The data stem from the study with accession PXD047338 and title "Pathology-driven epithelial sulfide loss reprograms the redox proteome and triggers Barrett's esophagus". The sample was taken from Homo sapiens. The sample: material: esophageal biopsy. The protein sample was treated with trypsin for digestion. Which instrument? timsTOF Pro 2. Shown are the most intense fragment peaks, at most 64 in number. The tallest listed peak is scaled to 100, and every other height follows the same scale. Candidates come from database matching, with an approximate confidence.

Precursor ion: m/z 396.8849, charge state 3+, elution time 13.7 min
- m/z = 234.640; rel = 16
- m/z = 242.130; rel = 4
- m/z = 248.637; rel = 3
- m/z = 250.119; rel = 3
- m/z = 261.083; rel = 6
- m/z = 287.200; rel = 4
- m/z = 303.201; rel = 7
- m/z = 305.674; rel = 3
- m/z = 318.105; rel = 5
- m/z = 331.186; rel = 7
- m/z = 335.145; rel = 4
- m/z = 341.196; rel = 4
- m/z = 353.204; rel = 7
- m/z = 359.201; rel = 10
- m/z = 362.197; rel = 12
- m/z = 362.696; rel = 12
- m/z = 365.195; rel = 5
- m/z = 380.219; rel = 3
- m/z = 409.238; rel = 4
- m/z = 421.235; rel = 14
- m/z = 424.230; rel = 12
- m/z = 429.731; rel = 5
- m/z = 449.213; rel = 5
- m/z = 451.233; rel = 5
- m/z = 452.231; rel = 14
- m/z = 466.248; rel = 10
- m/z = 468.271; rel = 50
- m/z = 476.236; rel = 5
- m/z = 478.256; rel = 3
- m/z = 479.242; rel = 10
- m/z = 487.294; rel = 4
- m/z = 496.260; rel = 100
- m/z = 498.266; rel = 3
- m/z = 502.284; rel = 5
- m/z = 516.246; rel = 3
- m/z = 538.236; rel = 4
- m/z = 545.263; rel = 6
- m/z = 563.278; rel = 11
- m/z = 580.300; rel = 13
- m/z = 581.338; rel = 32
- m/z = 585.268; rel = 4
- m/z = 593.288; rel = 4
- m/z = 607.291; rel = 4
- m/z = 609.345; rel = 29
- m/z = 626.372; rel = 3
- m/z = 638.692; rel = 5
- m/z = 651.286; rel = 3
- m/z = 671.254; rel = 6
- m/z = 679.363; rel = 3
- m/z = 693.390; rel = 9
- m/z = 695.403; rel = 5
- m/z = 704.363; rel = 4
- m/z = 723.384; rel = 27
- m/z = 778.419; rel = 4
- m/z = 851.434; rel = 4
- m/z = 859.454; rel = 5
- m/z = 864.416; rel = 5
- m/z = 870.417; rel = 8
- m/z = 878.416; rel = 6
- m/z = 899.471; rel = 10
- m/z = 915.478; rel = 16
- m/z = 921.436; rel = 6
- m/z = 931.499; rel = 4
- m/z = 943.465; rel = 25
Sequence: TRTHINYGVK (secure)
Modified residues: none
Molecular formula: C52H85N17O15
Calculated mass: 1187.6411 Da
Bond coverage: 7 of 9
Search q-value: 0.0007
From protein: Trifunctional enzyme subunit alpha, mitochondrial (HADHA, P40939)
Residues: 37-46
Taxon: Homo sapiens
Precursor neutral mass: 1187.633 Da
Peptide ends: one end was not made by the enzyme
Ions assigned: 248.64 (b4++), 303.20 (y3), 341.20 (b3-H2O), 359.20 (b3), 362.20 (b6++), 466.25 (y8++), 478.26 (b4-H2O), 479.24 (b4-NH3), 496.26 (b4), 563.28 (y5-NH3), 580.30 (y5), 609.35 (b5), 693.39 (y6), 723.38 (b6), 915.48 (a8), 931.50 (y8), 943.47 (b8)